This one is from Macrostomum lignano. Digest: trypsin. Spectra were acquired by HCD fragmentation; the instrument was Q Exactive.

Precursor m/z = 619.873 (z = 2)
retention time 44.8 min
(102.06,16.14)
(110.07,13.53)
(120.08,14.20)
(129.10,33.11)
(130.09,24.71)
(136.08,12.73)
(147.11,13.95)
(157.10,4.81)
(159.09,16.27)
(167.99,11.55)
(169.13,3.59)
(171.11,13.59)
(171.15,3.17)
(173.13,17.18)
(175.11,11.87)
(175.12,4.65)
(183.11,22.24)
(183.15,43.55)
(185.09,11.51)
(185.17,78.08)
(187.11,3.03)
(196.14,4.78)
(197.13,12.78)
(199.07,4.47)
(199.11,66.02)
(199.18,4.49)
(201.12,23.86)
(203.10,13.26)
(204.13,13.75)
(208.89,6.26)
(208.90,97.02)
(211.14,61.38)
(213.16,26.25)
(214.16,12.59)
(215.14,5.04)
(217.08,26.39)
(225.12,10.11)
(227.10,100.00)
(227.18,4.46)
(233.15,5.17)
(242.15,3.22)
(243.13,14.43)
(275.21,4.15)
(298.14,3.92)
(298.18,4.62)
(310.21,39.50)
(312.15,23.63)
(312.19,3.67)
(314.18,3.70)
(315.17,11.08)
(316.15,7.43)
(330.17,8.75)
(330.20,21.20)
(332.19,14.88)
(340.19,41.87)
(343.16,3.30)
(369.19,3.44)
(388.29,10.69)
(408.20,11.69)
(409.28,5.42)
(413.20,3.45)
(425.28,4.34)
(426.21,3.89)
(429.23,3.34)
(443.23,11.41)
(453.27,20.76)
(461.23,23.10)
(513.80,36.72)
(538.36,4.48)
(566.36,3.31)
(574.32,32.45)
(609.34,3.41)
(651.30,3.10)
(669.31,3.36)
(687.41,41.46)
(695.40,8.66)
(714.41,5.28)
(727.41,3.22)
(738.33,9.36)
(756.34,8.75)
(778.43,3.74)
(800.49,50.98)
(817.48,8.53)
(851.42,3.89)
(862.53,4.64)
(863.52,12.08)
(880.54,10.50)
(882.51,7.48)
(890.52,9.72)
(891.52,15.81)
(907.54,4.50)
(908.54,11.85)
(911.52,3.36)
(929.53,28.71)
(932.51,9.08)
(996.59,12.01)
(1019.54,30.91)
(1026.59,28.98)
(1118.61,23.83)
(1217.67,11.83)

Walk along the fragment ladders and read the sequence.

Neutral mass 1237.731 Da (precursor m/z 619.873, 2+).

y series, C-terminal end first, starting from the mass of water plus a proton (19.018):
y1 147.11: +128.09 = K
y2 204.13: +57.02 = G
y3 332.19: +128.06 = Q
y4 461.23: +129.04 = E
y5 574.32: +113.09 = L/I
y6 687.41: +113.09 = L/I
y7 800.49: +113.08 = L/I
y8 929.53: +129.04 = E
y9 1026.59: +97.06 = P
Taking the last y ion from MH+ leaves 212.15 = tentatively L/I + V, order unknown

The b-ion series, read from the N-terminus, with a start of 1.007 (one proton):
b2 213.16: +212.15 = tentatively L/I + V, order unknown
b3 310.21: +97.05 = P

Putting the steps together: <212.15>PELLLEQGK. This is not a full sequence. Any L could be I.

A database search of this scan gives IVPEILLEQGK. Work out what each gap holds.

Gap 212.15 -> IV (212.152)
Peptide mass: 1237.728 Da (calculated).

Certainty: 99%
Explained peaks:
mz,ion
185.17,a2
800.49,y7
340.19,int. PEI
687.41,y6
310.21,b3
513.80,y9^2
129.10,y1-18
574.32,y5
1026.59,y9
929.53,y8
213.16,b2
130.09,y1-17
461.23,y4
453.27,int. PEIL
102.06,E immonium
332.19,y3
147.11,y1
204.13,y2
443.23,y4-18
315.17,y3-17
695.40,int. PEILLE
314.18,y3-18
911.52,y8-18
566.36,int. PEILL
187.11,y2-17